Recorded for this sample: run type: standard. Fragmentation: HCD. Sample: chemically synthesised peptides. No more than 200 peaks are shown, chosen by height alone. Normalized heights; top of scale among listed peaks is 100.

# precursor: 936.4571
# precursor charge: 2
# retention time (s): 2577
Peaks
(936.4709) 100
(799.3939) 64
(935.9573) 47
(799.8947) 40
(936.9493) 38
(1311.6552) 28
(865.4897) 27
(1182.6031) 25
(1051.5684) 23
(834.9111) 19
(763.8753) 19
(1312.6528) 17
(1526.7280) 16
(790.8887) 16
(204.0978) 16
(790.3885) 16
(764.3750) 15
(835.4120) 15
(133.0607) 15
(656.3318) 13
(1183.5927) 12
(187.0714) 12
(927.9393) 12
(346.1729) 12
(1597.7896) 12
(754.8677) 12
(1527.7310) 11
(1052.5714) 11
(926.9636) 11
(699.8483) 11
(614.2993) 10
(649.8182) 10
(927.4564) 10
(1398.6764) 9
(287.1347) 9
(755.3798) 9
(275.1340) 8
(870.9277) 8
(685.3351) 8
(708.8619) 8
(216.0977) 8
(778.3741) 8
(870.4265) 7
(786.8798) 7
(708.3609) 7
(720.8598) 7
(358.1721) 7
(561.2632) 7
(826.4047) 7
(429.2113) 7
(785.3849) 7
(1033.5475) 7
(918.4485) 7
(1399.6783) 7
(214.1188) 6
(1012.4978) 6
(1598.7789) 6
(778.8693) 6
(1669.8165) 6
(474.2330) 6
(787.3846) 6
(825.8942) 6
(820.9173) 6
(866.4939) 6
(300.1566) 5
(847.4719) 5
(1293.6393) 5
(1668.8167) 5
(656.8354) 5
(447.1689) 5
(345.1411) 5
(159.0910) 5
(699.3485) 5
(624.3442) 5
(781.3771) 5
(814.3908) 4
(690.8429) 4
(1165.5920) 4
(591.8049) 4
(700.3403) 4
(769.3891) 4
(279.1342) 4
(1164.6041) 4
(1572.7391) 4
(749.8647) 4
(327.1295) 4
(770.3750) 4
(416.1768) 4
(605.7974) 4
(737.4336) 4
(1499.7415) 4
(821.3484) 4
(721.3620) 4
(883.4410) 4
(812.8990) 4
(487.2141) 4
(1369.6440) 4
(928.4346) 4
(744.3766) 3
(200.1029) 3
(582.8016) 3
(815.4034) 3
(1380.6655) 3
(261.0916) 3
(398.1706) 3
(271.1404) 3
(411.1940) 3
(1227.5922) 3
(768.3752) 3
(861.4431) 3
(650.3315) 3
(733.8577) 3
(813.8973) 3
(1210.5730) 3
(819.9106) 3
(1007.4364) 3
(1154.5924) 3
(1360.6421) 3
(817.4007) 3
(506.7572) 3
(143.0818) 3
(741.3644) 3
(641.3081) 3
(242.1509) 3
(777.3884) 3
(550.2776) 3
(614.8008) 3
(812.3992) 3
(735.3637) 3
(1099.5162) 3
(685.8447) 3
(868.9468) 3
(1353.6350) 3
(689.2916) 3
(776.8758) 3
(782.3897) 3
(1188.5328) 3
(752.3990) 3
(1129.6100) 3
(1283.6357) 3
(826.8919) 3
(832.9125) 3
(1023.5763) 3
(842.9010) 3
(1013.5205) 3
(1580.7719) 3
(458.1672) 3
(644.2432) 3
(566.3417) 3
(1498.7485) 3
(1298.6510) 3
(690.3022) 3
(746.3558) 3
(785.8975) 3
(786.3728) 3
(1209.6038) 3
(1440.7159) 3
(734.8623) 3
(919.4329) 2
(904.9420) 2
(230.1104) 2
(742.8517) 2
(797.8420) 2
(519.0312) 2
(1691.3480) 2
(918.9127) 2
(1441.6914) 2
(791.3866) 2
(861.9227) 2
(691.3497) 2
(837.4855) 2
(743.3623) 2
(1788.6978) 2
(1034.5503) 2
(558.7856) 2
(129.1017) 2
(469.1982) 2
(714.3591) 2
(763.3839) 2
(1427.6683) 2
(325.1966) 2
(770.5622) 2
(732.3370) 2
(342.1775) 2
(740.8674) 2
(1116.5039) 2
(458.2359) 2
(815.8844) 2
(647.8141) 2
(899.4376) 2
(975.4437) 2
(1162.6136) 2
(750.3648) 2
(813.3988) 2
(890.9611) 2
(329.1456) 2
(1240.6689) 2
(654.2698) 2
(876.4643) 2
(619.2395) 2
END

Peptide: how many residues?
Residue count: 17.

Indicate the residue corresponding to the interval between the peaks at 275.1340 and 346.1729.
The gap comes to 71.0389. The residue that fits is alanine (A), residue mass 71.0371.

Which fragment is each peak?
133.06 -> y1+; 204.10 -> y2+; 275.13 -> y3+; 346.17 -> y4+; 474.23 -> y5+; 561.26 -> y6+; 821.35 -> y8+; 1007.44 -> y9+; 1572.74 -> y14+; 786.88 -> y14++; 187.07 -> b2+; 300.16 -> b3+; 624.34 -> b6+; 737.43 -> b7+; 865.49 -> b8+; 1051.57 -> b9+; 1182.60 -> b10+; 591.80 -> b10++; 1311.66 -> b11+; 656.33 -> b11++; 1398.68 -> b12+; 699.85 -> b12++; 1526.73 -> b13+; 763.88 -> b13++; 1597.79 -> b14+; 799.39 -> b14++; 1668.82 -> b15+; 834.91 -> b15++; 870.43 -> b16++; 329.15 -> y4-NH3+; 778.37 -> y14-NH3++; 847.47 -> b8-H2O+; 1033.55 -> b9-H2O+; 1164.60 -> b10-H2O+; 1165.59 -> b10-NH3+; 582.80 -> b10-H2O++; 1293.64 -> b11-H2O+; 647.81 -> b11-NH3++; 1380.67 -> b12-H2O+; 690.84 -> b12-H2O++; 754.87 -> b13-H2O++; 1580.77 -> b14-NH3+; 790.39 -> b14-H2O++; 825.89 -> b15-H2O++; 826.40 -> b15-NH3++; 861.92 -> b16-NH3++; 1023.58 -> a9+; 1498.75 -> a13+; 927.94 -> p-NH3++; 143.08 -> internal AA; 200.10 -> internal QA; 214.12 -> internal AAA; 216.10 -> internal SQ; 242.15 -> internal LQ; 261.09 -> internal ME; 271.14 -> internal QAA; 287.13 -> internal SQA; 325.20 -> internal PAR; 327.13 -> internal ESQ-H2O; 342.18 -> internal QAAA; 345.14 -> internal ESQ; 358.17 -> internal SQAA; 416.18 -> internal ESQA; 447.17 -> internal WME; 566.34 -> internal PARLQ; 159.09 -> immonium W; 656.84 -> b11++ M+1; 691.35 -> b12-H2O++ M+1; 764.38 -> b13++ M+1; 778.87 -> y14-NH3++ M+1; 787.38 -> y14++ M+1; 790.89 -> b14-H2O++ M+1; 791.39 -> b14-H2O++ M+2; 799.89 -> b14++ M+1; 835.41 -> b15++ M+1; 866.49 -> b8+ M+1; 870.93 -> b16++ M+1; 928.43 -> p-NH3++ M+1; 1034.55 -> b9-H2O+ M+1; 1052.57 -> b9+ M+1; 1312.65 -> b11+ M+1; 1399.68 -> b12+ M+1; 1499.74 -> a13+ M+1; 1527.73 -> b13+ M+1; 1669.82 -> b15+ M+1

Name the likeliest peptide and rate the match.
EGLPARLQWMESQAAAN
Estimated confidence: high, 99%

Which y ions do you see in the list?
y1, y2, y3, y4, y5, y6, y8, y9 and y14.

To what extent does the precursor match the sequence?
The theoretical m/z is 936.4571, which gives an error of 0.0 ppm.

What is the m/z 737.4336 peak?
The ion at m/z 737.4336 is b7+, corresponding to the first 7 residues (EGLPARL), charge 1+.

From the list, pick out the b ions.
b2, b3, b6, b7, b8, b9, b10, b11, b12, b13, b14, b15 and b16.